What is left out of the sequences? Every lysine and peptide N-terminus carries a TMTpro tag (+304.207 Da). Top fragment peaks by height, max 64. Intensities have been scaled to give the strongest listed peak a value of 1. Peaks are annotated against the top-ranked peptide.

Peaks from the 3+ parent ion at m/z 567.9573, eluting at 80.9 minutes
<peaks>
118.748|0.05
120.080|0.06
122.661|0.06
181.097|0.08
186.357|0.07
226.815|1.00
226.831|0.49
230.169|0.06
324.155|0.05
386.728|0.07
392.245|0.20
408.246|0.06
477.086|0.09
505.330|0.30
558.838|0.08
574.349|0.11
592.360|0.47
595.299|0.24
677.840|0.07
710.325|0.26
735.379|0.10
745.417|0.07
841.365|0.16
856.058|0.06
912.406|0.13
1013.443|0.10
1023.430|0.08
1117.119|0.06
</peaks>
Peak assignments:
- 595.299: y4
- 710.325: y5
- 841.365: y6
- 912.406: y7
- 1013.443: y8
- 392.245: b1
- 505.330: b2
- 592.360: b3
- 574.349: b3-H2O
- 120.080: immonium F
Leading candidate: SISPTAMDSFWR
Posterior probability: 99%
Formula: C70[13C]7H117N17[15N]2O22S | Precursor mass error: -0.9 ppm | Intensity explained: 44% | Bond coverage: 8 of 11 | Protein match: Uncharacterized protein (Bd1012, Q6MP53) | Position in protein: 880-891 | Neutral mass: 1700.850 Da

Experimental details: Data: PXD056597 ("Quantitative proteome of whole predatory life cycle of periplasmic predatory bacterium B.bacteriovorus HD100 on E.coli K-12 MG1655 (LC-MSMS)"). The biological source of the sample is Bdellovibrio bacteriovorus HD100. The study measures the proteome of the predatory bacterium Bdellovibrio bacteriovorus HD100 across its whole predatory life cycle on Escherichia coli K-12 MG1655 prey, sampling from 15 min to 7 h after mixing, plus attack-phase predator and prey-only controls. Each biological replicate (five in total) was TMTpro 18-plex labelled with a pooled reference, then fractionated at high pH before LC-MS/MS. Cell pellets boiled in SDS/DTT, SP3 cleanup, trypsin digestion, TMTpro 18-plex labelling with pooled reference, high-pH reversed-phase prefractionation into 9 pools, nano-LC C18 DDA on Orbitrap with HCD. Sample conditions: strain: HD100 and K-12 MG1655; material: cell pellet; genotype: wild type; medium: Ca/HEPES buffer. Protein digestion was performed with trypsin. Tandem mass spectra were obtained on Orbitrap Fusion Lumos.